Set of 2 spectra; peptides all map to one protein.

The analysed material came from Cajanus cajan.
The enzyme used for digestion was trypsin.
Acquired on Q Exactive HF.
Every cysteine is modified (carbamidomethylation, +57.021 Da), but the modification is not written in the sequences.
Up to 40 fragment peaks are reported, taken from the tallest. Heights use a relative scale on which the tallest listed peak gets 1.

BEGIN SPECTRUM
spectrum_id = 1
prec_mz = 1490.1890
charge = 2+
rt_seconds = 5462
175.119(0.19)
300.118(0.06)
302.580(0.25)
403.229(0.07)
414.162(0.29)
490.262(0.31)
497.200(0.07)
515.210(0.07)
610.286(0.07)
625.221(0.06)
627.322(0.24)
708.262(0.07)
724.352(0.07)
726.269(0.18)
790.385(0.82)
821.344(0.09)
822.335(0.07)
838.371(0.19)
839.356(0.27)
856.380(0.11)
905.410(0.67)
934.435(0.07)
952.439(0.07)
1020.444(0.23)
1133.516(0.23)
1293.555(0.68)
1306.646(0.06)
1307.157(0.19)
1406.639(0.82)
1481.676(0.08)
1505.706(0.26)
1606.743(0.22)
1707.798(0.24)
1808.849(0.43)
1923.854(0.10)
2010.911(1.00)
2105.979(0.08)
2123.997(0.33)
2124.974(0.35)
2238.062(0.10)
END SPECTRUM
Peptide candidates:
1. GGNPDSNTLISDTTTVICLDDYHSLDR	0.99
Peak annotations:
| m/z | ion |
|---|---|
| 175.119 | y1 |
| 300.118 | int. PDS |
| 403.229 | y3 |
| 414.162 | int. NPDS |
| 490.262 | y4 |
| 515.210 | int. PDSNT |
| 625.221 | b7-NH3 |
| 627.322 | y5 |
| 726.269 | b8-NH3 |
| 790.385 | y6 |
| 838.371 | b9-H2O |
| 839.356 | b9-NH3 |
| 856.380 | b9 |
| 905.410 | y7 |
| 952.439 | b10-NH3 |
| 1020.444 | y8 |
| 1133.516 | y9 |
| 1293.555 | y10 |
| 1406.639 | y11 |
| 1481.676 | prec-NH3++ |
| 1505.706 | y12 |
| 1606.743 | y13 |
| 1707.798 | y14 |
| 1808.849 | y15 |
| 2010.911 | y17 |
| 2105.979 | y18-H2O |
| 2123.997 | y18 |

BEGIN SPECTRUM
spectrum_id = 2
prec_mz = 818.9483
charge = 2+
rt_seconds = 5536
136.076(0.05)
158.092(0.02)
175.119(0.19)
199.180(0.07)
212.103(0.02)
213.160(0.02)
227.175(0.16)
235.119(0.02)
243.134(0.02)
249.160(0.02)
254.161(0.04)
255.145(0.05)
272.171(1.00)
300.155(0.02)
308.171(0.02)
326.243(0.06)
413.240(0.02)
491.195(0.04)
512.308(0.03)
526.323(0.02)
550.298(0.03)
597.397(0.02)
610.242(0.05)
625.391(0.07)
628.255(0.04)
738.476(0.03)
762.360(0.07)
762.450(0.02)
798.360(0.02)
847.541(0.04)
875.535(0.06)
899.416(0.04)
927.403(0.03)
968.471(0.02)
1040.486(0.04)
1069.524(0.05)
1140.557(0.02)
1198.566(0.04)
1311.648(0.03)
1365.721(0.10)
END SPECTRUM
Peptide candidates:
1. ILVIEGLHPMFDPR	0.99
Peak annotations:
| m/z | ion |
|---|---|
| 158.092 | y1-NH3 |
| 175.119 | y1 |
| 199.180 | a2 |
| 213.160 | int. LV |
| 227.175 | b2 |
| 235.119 | int. HP |
| 243.134 | int. IE |
| 254.161 | y2-H2O |
| 255.145 | y2-NH3 |
| 272.171 | y2 |
| 300.155 | int. IEG |
| 308.171 | int. GLH |
| 326.243 | b3 |
| 413.240 | int. IEGL |
| 491.195 | int. PMFD |
| 597.397 | a6 |
| 625.391 | b6 |
| 738.476 | b7 |
| 762.360 | y6 |
| 847.541 | a8 |
| 875.535 | b8 |
| 899.416 | y7 |
| 1069.524 | y9 |
| 1198.566 | y10 |
| 1311.648 | y11 |
| 1365.721 | b12 |

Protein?
Phosphoribulokinase (KK1_000611, A0A151SI13).

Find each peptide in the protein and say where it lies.
GGNPDSNTLISDTTTVICLDDYHSLDR (98-124), ILVIEGLHPMFDPR (181-194).

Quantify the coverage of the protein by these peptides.
10%, that is 41 of 411 residues.